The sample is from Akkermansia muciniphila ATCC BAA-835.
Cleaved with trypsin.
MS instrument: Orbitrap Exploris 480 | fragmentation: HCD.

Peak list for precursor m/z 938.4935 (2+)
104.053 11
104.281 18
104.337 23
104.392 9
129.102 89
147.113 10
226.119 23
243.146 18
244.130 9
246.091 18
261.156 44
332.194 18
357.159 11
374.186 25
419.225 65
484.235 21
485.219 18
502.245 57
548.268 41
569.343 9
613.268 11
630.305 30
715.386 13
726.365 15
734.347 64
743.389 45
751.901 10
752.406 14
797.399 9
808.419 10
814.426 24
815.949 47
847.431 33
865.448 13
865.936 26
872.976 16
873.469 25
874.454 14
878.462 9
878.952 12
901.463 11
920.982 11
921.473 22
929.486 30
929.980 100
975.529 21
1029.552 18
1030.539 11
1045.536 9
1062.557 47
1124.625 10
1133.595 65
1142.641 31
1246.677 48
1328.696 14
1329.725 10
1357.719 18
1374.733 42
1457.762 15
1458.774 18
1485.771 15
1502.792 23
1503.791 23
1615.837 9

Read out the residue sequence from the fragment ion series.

The precursor, m/z 938.4935 with charge state 2+, has neutral mass 1874.972 Da.

y ladder, starting at 19.018 for water plus a proton, read from the C-terminus:
y1 147.113: +128.095 = K
y2 261.156: +114.043 = N
y3 332.194: +71.038 = A
y4 419.225: +87.031 = S
y5 548.268: +129.043 = E
y6 734.347: +186.079 = W
y7 847.431: +113.084 = L/I
y8 975.529: +128.098 = K
y9 1062.557: +87.028 = S
y10 1133.595: +71.038 = A
y11 1246.677: +113.082 = L/I
y12 1374.733: +128.056 = Q
y13 1502.792: +128.059 = Q
End of the y ladder to MH+: 373.19 = residues left unassigned

Here is the b series, read from the N-terminus and starting from a proton (1.007):
b2 246.091: +245.084 = a gap (could be M + N, in either order)
b3 374.186: +128.095 = K
b4 502.245: +128.059 = Q
b5 630.305: +128.060 = Q
b6 743.389: +113.084 = L/I
b7 814.426: +71.037 = A
b8 901.463: +87.037 = S
b9 1029.552: +128.089 = K
b10 1142.641: +113.089 = L/I
b12 1457.762: +315.121 = a gap (could be E + W, in either order)
b14 1615.837: +158.075 = a gap (could be A + S, or G + T, in either order)
MH+ minus water minus the last b ion: 242.13 = a gap (could be E + L/I, or K + N, in either order)

Combined: <gap 245.084>KQQLASKLWESANK. These steps give only the mass of each gap. Any L could be I.

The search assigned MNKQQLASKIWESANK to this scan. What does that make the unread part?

245.084: MN, 245.083 by calculation
The peptide's calculated mass is 1874.967 Da.

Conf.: secure, 99%
Fragment assignments:
m/z 147.113: y1 +K
m/z 261.156: y2 +N
m/z 332.194: y3 +A
m/z 419.225: y4 +S
m/z 548.268: y5 +E
m/z 734.347: y6 +W
m/z 847.431: y7 +I
m/z 975.529: y8 +K
m/z 1062.557: y9 +S
m/z 1133.595: y10 +A
m/z 1246.677: y11 +L
m/z 1374.733: y12 +Q
m/z 1502.792: y13 +Q
m/z 751.901: y13++
m/z 815.949: y14++ +K
m/z 872.976: y15++ +N
m/z 246.091: b2 +MN
m/z 374.186: b3 +K
m/z 502.245: b4 +Q
m/z 630.305: b5 +Q
m/z 743.389: b6 +L
m/z 814.426: b7 +A
m/z 901.463: b8 +S
m/z 1029.552: b9 +K
m/z 1142.641: b10 +I
m/z 1457.762: b12 +WE
m/z 1615.837: b14 +SA
m/z 808.419: b14++
m/z 865.448: b15++ +N
m/z 129.102: y1-H2O
m/z 243.146: y2-H2O
m/z 244.130: y2-NH3
m/z 1045.536: y9-NH3
m/z 1357.719: y12-NH3
m/z 1485.771: y13-NH3
m/z 357.159: b3-NH3
m/z 484.235: b4-H2O
m/z 485.219: b4-NH3
m/z 726.365: b6-NH3
m/z 797.399: b7-NH3
m/z 1124.625: b10-H2O
m/z 929.486: p-H2O++
m/z 929.980: p-NH3++
m/z 104.053: immonium M
m/z 752.406: y13++ iso1
m/z 1458.774: b12 iso1
m/z 1503.791: y13 iso1